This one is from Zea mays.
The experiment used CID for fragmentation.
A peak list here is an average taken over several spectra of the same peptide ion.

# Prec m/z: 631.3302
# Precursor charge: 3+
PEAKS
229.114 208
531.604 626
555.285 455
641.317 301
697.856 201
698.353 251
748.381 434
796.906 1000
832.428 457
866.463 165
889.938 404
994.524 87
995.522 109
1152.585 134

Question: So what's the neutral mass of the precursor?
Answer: 1890.969 Da [(m/z − 1.00728) × 3].

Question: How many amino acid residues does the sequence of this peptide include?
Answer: It contains 19 residues.

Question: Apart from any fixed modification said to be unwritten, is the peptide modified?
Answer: No reportable modification.

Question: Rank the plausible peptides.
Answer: IDAPTLESAAGPHTIVDGK [secure]

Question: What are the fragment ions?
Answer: 866.463 y8, 994.524 y10, 1152.585 y12, 641.317 y13++, 697.856 y14++, 748.381 y15++, 796.906 y16++, 531.604 y16+++, 832.428 y17++, 555.285 y17+++, 889.938 y18++, 229.114 b2, 698.353 y14++ M+1, 995.522 y10 M+1